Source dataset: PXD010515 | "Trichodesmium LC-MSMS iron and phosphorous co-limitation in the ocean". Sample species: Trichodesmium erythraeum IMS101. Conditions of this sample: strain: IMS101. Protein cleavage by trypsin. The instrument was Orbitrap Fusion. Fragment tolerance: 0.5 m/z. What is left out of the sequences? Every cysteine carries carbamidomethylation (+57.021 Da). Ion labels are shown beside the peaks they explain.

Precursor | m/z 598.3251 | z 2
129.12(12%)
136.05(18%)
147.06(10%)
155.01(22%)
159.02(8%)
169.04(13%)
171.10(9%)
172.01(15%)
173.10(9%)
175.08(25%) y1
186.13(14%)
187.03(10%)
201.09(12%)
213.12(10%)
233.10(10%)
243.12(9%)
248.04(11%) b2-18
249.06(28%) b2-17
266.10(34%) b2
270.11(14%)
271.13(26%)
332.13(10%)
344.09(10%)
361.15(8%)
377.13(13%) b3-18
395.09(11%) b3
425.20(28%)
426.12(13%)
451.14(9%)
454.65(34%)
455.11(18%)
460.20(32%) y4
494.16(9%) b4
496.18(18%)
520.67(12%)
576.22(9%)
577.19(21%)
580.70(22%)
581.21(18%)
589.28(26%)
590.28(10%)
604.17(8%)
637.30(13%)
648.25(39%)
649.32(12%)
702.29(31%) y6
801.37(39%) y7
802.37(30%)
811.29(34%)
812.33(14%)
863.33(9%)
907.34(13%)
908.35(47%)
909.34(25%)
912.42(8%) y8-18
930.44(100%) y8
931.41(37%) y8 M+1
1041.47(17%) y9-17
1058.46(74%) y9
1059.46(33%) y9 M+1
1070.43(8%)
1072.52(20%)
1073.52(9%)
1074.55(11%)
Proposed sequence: HQEVIEALTR
Conf.: confident
Elemental formula: C51H86N16O17 | Monoisotopic mass: 1194.6357 Da | Precursor error: -0.0 ppm | Matched intensity: 39% | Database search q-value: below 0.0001 | Source protein: Glutamyl-tRNA reductase (hemA, Q117I4) | Taxon: Trichodesmium erythraeum | Precursor neutral mass: 1194.636 Da | Order taken from the database: I5-E6, A7-T9